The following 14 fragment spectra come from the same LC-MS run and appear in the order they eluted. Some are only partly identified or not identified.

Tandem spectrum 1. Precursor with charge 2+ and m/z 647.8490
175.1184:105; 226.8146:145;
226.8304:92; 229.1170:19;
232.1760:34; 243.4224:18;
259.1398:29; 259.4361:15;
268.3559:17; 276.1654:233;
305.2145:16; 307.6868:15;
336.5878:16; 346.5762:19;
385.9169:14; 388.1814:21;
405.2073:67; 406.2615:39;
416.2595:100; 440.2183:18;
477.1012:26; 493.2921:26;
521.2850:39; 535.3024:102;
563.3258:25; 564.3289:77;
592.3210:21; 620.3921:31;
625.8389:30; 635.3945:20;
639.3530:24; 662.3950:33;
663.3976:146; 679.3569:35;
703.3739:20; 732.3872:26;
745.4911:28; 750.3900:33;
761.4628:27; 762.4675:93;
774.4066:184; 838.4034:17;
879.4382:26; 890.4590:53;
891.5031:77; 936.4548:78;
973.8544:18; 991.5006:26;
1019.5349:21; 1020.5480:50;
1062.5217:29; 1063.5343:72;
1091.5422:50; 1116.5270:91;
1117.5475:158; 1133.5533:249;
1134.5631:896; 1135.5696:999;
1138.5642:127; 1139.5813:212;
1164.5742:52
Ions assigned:
y(1) 175.1184
cleaved tag 305.2145
b(1) 406.2615
y(4) 416.2595
a(2) 493.2921
b(2) 521.2850
a(3) 564.3289
b(3) 592.3210
b(4) 679.3569
y(7) 703.3739
b(5)-H2O 732.3872
b(5) 750.3900
y(8) 774.4066
b(6) 879.4382
b(7) 936.4548
Hits:
1) (tmtpro)-TDASAEGLAR, confident
Modified residues: a TMTpro tag on the N-terminus; Theoretical neutral mass: 1293.6849 Da; Stretches of unproven order: L8-A9

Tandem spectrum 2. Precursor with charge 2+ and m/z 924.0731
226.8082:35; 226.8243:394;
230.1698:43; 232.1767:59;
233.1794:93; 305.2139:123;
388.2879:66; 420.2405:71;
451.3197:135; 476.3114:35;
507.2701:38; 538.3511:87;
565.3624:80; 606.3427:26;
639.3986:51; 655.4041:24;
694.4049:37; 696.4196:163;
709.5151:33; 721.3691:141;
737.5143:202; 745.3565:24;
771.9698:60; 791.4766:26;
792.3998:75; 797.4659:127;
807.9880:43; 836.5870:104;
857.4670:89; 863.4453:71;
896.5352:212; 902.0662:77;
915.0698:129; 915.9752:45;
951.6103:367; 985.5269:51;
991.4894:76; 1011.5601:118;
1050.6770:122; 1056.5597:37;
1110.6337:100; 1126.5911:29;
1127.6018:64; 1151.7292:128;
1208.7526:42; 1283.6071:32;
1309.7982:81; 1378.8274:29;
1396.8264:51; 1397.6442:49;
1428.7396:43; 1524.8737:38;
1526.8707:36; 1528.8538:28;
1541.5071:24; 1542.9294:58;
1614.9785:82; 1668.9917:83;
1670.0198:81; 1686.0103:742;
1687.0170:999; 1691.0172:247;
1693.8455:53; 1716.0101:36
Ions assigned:
cleaved tag 305.2139
y(1) 451.3197
y(2) 538.3511
y(3) 639.3986
b(7)^2 655.4041
y(4) 696.4196
a(1) 709.5151
b(1) 737.5143
y(5) 797.4659
b(2) 836.5870
y(6) 896.5352
precursor-H2O^2 915.0698
b(3) 951.6103
y(7) 1011.5601
b(4) 1050.6770
y(8) 1110.6337
b(5) 1151.7292
b(6) 1208.7526
b(7) 1309.7982
b(8)-H2O 1378.8274
b(8) 1396.8264
Hits:
1) (tmtpro)-K(tmtpro)VDVTGTSK(tmtpro), confident
Modified residues: a TMTpro tag on the N-terminus, a TMTpro tag on K1 and a TMTpro tag on K9; Theoretical neutral mass: 1846.1345 Da; Stretches of unproven order: none
Likely interfering peptide: (tmtpro)-DSVDAAQYENK(tmtpro), charge 2, m/z 924.49; its peaks: b(2) 507.2701, y(2) 565.3624, b(3) 606.3427, y(3) 694.4049, b(4) 721.3691, b(5) 792.3998, y(4) 857.4670, b(6) 863.4453, y(5) 985.5269, y(6) 1056.5597, y(7) 1127.6018, b(9) 1283.6071, b(10) 1397.6442

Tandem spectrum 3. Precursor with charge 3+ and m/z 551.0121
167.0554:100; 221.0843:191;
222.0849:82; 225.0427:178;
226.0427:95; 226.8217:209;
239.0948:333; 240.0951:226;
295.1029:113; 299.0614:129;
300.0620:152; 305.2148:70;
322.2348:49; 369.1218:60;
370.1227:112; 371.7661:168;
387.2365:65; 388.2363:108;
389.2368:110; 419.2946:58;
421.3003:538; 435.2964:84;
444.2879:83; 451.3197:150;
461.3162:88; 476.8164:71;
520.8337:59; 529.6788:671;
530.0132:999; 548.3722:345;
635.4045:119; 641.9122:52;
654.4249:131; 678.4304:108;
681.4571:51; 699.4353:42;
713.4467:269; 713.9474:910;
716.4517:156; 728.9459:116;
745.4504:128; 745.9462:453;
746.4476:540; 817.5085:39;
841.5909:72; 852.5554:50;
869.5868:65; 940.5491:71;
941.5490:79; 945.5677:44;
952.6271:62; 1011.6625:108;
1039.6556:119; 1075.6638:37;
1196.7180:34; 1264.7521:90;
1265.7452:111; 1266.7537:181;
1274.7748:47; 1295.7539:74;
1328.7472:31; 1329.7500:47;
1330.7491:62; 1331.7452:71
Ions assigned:
cleaved tag 305.2148
b(5)^2 435.2964
y(1) 451.3197
b(1) 461.3162
precursor-CH4SO^3 529.6788
precursor-CH4SO^3+i 530.0132
y(2) 548.3722
y(3) 635.4045
b(3)-NH3 654.4249
y(5)-CH4SO 817.5085
a(5) 841.5909
b(5)-NH3 852.5554
b(5) 869.5868
b(6)-CH4SO 952.6271
b(7)-CH4SO 1039.6556
Hits:
1) (tmtpro)-RPLVVM(ox)SPK(tmtpro), probable
Modified residues: a TMTpro tag on the N-terminus, oxidation on M6 and a TMTpro tag on K9; Theoretical neutral mass: 1650.0148 Da; Stretches of unproven order: P2-V5

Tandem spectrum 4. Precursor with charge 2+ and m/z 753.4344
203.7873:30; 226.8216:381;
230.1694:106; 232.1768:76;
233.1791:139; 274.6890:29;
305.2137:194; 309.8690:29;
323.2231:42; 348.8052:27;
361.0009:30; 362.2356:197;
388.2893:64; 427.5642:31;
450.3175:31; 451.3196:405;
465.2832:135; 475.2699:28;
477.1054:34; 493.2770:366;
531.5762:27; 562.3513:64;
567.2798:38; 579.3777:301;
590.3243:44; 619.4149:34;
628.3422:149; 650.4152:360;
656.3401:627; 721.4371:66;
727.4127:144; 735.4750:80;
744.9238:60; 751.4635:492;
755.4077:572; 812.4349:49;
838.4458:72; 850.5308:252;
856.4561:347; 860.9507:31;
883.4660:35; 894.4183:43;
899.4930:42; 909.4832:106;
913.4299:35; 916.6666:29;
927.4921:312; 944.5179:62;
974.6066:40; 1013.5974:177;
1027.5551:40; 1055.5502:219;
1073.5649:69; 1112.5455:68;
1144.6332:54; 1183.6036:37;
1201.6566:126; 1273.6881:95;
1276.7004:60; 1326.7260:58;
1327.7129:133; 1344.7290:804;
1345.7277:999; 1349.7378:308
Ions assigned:
cleaved tag 305.2137
b(1) 362.2356
y(1) 451.3196
a(2) 465.2832
b(2)-H2O 475.2699
b(2) 493.2770
y(2)-NH3 562.3513
y(2) 579.3777
a(3) 628.3422
y(3) 650.4152
b(3) 656.3401
a(4) 727.4127
precursor-NH3^2 744.9238
y(4) 751.4635
b(4) 755.4077
b(5)-H2O 838.4458
y(5) 850.5308
b(5) 856.4561
a(6) 899.4930
b(6)-H2O 909.4832
b(6) 927.4921
y(6) 1013.5974
a(7) 1027.5551
b(7) 1055.5502
y(7) 1144.6332
Hits:
1) (tmtpro)-GMYVTAQK(tmtpro), confident
Modified residues: a TMTpro tag on the N-terminus and a TMTpro tag on K8; Theoretical neutral mass: 1504.8569 Da; Stretches of unproven order: none

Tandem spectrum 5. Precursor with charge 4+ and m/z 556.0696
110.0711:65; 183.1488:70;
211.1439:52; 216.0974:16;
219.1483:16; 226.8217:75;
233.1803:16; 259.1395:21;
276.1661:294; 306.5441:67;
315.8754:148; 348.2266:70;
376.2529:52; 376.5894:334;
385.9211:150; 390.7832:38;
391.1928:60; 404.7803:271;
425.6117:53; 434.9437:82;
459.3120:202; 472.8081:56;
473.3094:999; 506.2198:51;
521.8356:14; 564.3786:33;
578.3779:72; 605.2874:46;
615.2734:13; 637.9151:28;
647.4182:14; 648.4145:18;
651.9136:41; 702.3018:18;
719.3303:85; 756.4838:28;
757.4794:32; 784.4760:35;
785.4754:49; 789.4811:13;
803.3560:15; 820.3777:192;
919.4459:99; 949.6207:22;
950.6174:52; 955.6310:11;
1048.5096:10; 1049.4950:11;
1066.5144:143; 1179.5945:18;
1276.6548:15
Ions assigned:
immonium H 110.0711
int PL-CO 183.1488
int PL 211.1439
int TN 216.0974
y(2)-NH3 259.1395
y(2) 276.1661
b(3)^3 315.8754
b(4)^3 348.2266
b(1) 376.2529
b(5)^3 385.9211
y(3) 391.1928
b(2)^2 404.7803
b(6)^3 434.9437
b(3)^2 473.3094
y(4) 506.2198
b(4)^2 521.8356
b(5)^2 578.3779
y(5) 605.2874
b(6)^2 651.9136
y(6)-NH3 702.3018
y(6) 719.3303
y(7)-NH3 803.3560
y(7) 820.3777
y(8) 919.4459
y(9)-H2O 1048.5096
y(9)-NH3 1049.4950
y(9) 1066.5144
y(10) 1179.5945
y(11) 1276.6548
Hits:
1) (tmtpro)-AK(tmtpro)HPLFVTNVDDTR, confident
Modified residues: a TMTpro tag on the N-terminus and a TMTpro tag on K2; Theoretical neutral mass: 2220.2512 Da; Stretches of unproven order: T13-R14

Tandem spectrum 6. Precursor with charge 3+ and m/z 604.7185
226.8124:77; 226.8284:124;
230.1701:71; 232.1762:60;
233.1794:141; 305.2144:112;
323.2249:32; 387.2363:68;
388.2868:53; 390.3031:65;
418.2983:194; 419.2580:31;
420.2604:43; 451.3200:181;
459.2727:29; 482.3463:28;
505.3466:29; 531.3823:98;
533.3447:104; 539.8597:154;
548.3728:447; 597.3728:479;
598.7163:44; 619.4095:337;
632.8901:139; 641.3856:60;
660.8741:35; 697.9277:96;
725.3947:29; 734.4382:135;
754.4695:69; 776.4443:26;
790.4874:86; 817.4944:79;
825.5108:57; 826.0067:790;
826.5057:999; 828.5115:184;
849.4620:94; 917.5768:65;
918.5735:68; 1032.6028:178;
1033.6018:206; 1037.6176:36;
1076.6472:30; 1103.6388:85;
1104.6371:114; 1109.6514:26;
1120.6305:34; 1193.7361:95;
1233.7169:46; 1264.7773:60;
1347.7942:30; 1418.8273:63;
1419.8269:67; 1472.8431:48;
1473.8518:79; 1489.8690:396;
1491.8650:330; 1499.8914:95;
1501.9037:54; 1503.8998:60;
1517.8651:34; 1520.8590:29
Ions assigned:
cleaved tag 305.2144
a(1) 390.3031
b(1) 418.2983
y(1) 451.3200
b(3)^2 482.3463
b(2) 531.3823
b(4)^2 539.8597
y(2) 548.3728
b(5)^2 597.3728
precursor-H2O^3 598.7163
y(3) 619.4095
b(6)^2 632.8901
y(6)^2 641.3856
y(7)^2 697.9277
y(4) 734.4382
int LK(tmtpro)DD 776.4443
y(5) 849.4620
b(5) 1193.7361
b(6) 1264.7773
Hits:
1) (tmtpro)-LLK(tmtpro)DDAPK(tmtpro), confident
Modified residues: a TMTpro tag on the N-terminus, a TMTpro tag on K3 and a TMTpro tag on K8; Theoretical neutral mass: 1811.1338 Da; Stretches of unproven order: none

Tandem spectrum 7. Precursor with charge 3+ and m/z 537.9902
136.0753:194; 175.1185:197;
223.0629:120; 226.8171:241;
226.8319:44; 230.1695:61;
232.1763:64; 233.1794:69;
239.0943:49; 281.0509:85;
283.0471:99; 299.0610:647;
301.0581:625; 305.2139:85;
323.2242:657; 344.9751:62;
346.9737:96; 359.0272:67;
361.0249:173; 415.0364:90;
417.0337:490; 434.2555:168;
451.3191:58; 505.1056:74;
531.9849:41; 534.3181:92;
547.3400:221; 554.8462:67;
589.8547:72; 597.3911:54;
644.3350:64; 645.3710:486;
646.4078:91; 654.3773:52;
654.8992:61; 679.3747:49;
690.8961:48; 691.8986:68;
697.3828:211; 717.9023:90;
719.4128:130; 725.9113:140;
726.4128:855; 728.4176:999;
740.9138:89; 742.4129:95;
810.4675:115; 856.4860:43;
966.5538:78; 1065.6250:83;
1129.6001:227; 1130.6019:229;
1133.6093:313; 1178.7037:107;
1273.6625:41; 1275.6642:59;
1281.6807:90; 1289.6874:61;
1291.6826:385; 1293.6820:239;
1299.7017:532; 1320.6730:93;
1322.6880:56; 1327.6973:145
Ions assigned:
y(1) 175.1185
cleaved tag 305.2139
b(1) 434.2555
precursor-H2O^3 531.9849
b(2) 547.3400
y(7)^2 589.8547
b(3) 646.4078
b(6)^2 654.8992
y(5) 966.5538
y(6) 1065.6250
y(7) 1178.7037
Hits:
1) (tmtpro)-ELVETK(tmtpro)ER, probable
Modified residues: a TMTpro tag on the N-terminus and a TMTpro tag on K6; Theoretical neutral mass: 1610.9489 Da; Stretches of unproven order: E4-K6

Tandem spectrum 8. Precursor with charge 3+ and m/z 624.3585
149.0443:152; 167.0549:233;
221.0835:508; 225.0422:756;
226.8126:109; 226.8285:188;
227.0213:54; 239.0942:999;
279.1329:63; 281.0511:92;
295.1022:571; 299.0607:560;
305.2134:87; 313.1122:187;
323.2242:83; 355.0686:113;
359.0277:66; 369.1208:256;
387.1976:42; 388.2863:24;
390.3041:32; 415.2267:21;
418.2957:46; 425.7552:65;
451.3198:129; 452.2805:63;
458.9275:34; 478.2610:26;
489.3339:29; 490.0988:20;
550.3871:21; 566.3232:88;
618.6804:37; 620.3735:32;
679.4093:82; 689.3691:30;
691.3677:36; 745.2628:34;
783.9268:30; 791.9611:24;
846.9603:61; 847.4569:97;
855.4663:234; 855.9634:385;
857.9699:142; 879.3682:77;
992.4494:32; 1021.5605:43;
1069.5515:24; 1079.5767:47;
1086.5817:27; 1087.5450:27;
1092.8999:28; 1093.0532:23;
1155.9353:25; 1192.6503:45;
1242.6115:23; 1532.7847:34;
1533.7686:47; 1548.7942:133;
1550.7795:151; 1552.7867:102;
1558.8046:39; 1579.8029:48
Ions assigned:
cleaved tag 305.2134
y(4)^2 425.7552
b(1) 452.2805
b(2) 566.3232
precursor-NH3^3 618.6804
b(3) 679.4093
b(8)^2 791.9611
b(6) 1021.5605
y(6) 1079.5767
y(7) 1192.6503
Hits:
1) (tmtpro)-FNIINDK(tmtpro)ENR, probable
Modified residues: a TMTpro tag on the N-terminus and a TMTpro tag on K7; Theoretical neutral mass: 1870.0558 Da; Stretches of unproven order: N5-D6, K7-E8, N9-R10

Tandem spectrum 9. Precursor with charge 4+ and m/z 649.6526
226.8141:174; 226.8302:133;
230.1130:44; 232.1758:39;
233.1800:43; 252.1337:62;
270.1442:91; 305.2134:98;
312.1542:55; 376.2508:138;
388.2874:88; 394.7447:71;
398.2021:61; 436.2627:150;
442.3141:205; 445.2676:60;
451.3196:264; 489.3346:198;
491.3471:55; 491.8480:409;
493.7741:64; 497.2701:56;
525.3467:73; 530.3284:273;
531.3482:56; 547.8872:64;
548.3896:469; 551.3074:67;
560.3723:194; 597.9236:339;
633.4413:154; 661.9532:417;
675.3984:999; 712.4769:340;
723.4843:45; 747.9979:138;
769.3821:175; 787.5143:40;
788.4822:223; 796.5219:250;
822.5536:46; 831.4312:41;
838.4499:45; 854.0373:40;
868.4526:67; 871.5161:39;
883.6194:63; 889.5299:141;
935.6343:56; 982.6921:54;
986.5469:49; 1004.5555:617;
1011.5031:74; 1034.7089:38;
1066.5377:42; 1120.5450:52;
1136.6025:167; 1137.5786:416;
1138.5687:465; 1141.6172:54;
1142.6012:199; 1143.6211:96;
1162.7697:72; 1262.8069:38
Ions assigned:
int ATG 230.1130
int PAT-H2O 252.1337
int PAT 270.1442
cleaved tag 305.2134
b(1) 376.2508
int PATGA 398.2021
y(2)^2 442.3141
y(1) 451.3196
b(2) 489.3346
y(3)^2 491.8480
int PATGAV 497.2701
y(10)^3 531.3482
y(4)^2 548.3896
b(3) 560.3723
y(5)^2 597.9236
y(6)^2 633.4413
y(7)^2 661.9532
b(4) 675.3984
y(8)^2 712.4769
y(9)^2 747.9979
y(10)-H2O^2 787.5143
b(5) 788.4822
y(10)^2 796.5219
y(11)^2 854.0373
b(6)-H2O 871.5161
y(2) 883.6194
b(6) 889.5299
y(3) 982.6921
b(7)-H2O 986.5469
b(7) 1004.5555
Hits:
1) (tmtpro)-ALADITDPATGAVIVK(tmtpro)K(tmtpro), confident
Modified residues: a TMTpro tag on the N-terminus, a TMTpro tag on K16 and a TMTpro tag on K17; Theoretical neutral mass: 2594.5829 Da; Stretches of unproven order: none

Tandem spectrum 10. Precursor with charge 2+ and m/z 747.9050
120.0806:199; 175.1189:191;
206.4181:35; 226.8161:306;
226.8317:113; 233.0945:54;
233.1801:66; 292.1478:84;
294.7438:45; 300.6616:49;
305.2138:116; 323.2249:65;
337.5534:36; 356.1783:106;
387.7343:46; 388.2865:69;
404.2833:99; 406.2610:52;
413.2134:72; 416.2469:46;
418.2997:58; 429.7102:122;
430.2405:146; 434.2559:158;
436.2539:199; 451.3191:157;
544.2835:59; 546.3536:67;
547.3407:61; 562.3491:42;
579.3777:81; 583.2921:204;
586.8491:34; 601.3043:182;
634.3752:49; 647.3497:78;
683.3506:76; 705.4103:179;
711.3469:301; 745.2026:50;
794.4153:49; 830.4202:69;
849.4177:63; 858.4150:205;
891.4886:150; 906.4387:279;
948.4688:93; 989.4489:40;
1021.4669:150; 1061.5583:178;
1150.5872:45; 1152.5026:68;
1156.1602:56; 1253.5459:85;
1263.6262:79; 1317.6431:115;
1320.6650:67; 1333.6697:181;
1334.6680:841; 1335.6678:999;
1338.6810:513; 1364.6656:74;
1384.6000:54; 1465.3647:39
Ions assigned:
y(1) 175.1189
cleaved tag 305.2138
a(1) 406.2610
b(1) 434.2559
b(2) 547.3407
b(3) 634.3752
b(4) 705.4103
b(5) 891.4886
y(9) 948.4688
y(10) 1061.5583
b(8) 1150.5872
Hits:
1) (tmtpro)-ELSAWMAGAVR, probable
Modified residues: a TMTpro tag on the N-terminus; Theoretical neutral mass: 1493.7985 Da; Stretches of unproven order: M6-G8, A9-V10
Likely interfering peptide: (tmtpro)-MM(ox)QFMTMDGTFGNPASR, charge 3, m/z 748.01; its peaks: y(4) 430.2405, y(5) 544.2835, b(2) 583.2921, y(6) 601.3043, b(3) 711.3469, y(8) 849.4177, b(4) 858.4150, y(9) 906.4387, y(10) 1021.4669, y(11) 1152.5026, y(13) 1384.6000

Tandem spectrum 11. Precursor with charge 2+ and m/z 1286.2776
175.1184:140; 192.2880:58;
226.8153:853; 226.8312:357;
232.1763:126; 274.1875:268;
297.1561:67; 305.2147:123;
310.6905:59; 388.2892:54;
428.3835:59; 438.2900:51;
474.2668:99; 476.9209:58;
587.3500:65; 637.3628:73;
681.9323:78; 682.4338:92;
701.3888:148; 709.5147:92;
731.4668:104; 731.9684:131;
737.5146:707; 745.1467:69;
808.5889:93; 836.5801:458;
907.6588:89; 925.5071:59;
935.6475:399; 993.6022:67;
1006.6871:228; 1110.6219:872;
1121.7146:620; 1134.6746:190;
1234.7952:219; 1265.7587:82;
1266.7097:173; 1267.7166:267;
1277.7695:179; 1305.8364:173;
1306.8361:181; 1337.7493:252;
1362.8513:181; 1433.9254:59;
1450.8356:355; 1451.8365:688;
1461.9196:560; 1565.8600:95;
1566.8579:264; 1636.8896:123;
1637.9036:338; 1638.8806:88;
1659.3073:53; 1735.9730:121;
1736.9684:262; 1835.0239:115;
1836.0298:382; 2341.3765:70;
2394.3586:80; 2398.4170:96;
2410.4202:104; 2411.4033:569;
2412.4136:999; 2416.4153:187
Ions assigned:
y(1) 175.1184
y(2) 274.1875
int PAQ 297.1561
cleaved tag 305.2147
y(4) 474.2668
y(5) 587.3500
int PAQINI 637.3628
y(6) 701.3888
a(1) 709.5147
b(9)^2 731.4668
b(9)^2+i 731.9684
b(1) 737.5146
a(2) 808.5889
b(2) 836.5801
a(3) 907.6588
y(8)-NH3 925.5071
b(3) 935.6475
b(4) 1006.6871
y(10) 1110.6219
b(5) 1121.7146
b(6) 1234.7952
y(12) 1266.7097
y(12)+i 1267.7166
precursor-NH3^2 1277.7695
b(7) 1305.8364
b(7)+i 1306.8361
y(13) 1337.7493
b(8) 1362.8513
a(9) 1433.9254
y(14) 1450.8356
b(9) 1461.9196
y(15) 1565.8600
y(16) 1636.8896
y(17) 1735.9730
y(18) 1835.0239
Hits:
1) (tmtpro)-K(tmtpro)VVADIAGVPAQINIAEVR, confident
Modified residues: a TMTpro tag on the N-terminus and a TMTpro tag on K1; Theoretical neutral mass: 2570.5405 Da; Stretches of unproven order: P10-I13, A16-E17

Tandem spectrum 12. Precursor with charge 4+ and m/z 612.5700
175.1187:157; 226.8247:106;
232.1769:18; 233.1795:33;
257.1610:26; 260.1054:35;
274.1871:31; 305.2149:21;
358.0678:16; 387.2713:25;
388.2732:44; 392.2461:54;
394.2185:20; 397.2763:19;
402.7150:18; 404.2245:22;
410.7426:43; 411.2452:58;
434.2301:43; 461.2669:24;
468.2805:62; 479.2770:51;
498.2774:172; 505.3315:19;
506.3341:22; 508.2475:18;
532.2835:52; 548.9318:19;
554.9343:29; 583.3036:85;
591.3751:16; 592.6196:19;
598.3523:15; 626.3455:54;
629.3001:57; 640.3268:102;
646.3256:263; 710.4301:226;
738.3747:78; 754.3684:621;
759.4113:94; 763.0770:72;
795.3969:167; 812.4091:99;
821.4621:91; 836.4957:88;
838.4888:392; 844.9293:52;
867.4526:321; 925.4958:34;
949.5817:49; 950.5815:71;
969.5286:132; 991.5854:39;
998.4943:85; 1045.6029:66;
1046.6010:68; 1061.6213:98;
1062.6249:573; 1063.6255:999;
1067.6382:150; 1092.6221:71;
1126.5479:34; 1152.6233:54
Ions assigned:
y(1) 175.1187
cleaved tag 305.2149
b(1) 392.2461
y(3) 404.2245
b(2)-H2O 461.2669
b(2) 479.2770
y(4) 532.2835
a(3) 598.3523
b(3) 626.3455
y(5)-NH3 629.3001
y(5) 646.3256
b(11)^2 738.3747
y(6) 759.4113
b(12)^2 795.3969
b(5) 812.4091
b(13)^2 844.9293
b(6) 925.4958
b(8) 1152.6233
Hits:
1) (tmtpro)-SSFADILNHADNVINQQTR, confident
Modified residues: a TMTpro tag on the N-terminus; Theoretical neutral mass: 2446.2525 Da; Stretches of unproven order: A4-D5, L7-N8, H9-D11, Q17-T18

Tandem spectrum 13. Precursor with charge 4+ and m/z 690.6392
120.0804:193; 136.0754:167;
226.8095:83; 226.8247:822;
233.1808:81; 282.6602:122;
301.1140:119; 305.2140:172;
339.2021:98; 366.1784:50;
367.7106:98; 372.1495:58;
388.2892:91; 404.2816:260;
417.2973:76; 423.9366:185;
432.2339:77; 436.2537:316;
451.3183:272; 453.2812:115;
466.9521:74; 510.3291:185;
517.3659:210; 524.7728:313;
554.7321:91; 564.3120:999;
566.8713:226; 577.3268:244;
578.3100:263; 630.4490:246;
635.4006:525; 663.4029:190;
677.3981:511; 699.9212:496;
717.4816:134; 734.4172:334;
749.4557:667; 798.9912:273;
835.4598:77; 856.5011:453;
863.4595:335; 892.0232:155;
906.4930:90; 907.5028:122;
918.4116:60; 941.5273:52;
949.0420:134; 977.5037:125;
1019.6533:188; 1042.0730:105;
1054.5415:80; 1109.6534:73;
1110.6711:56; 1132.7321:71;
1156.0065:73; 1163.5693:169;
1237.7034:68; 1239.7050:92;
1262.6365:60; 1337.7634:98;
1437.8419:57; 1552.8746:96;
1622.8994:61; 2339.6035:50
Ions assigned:
int GEN 301.1140
cleaved tag 305.2140
int VEH 366.1784
int GENA 372.1495
y(4)^2 417.2973
y(8)^3 423.9366
b(1) 436.2537
y(9)^3 466.9521
y(6)^2 510.3291
b(2) 564.3120
y(7)^2 566.8713
y(8)^2 635.4006
b(3) 677.3981
y(9)^2 699.9212
b(4) 734.4172
y(10)^2 749.4557
y(11)^2 798.9912
a(5) 835.4598
y(12)^2 856.5011
b(5) 863.4595
y(13)^2 892.0232
y(14)^2 949.0420
b(6) 977.5037
y(6) 1019.6533
y(16)^2 1042.0730
y(7) 1132.7321
b(8) 1163.5693
b(9) 1262.6365
Hits:
1) (tmtpro)-MQLGENADVVEHLGELLK(tmtpro)R, confident
Modified residues: a TMTpro tag on the N-terminus and a TMTpro tag on K18; Theoretical neutral mass: 2758.5297 Da; Stretches of unproven order: G14-E15, L16-R19

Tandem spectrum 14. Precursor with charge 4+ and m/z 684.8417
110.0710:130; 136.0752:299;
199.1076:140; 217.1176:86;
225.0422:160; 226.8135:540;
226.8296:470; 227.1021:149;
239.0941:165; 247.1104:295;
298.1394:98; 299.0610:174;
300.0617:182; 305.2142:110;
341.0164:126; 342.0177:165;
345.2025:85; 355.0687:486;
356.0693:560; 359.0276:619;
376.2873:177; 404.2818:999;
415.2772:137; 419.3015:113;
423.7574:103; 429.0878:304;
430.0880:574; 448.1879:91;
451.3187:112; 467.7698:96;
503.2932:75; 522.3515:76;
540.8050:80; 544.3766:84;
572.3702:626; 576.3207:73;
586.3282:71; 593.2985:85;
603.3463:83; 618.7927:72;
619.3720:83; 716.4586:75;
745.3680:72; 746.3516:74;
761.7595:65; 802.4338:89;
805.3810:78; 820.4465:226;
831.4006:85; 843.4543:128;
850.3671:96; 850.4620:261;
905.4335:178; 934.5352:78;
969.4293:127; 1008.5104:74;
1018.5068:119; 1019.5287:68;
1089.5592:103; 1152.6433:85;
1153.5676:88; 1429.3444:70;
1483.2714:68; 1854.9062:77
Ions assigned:
immonium H 110.0710
immonium Y 136.0752
int PEA 298.1394
cleaved tag 305.2142
a(1) 376.2873
b(1) 404.2818
y(4) 503.2932
a(3) 544.3766
b(3) 572.3702
y(5)-CH4SO 586.3282
b(5) 850.4620
y(8)-CH4SO 905.4335
y(8) 969.4293
y(10)-CH4SO 1089.5592
Hits:
1) (tmtpro)-VPAYDPEAVAEHAIGMMM(ox)TLNR, unlikely
2) (tmtpro)-VPAYDPEAVAEHAIGMM(ox)MTLNR, unlikely
3) (tmtpro)-VPAYDPEAVAEHAIGM(ox)MMTLNR, unlikely
The site of the modification is ambiguous.

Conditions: Digestion: trypsin. The instrument was Orbitrap Fusion Lumos.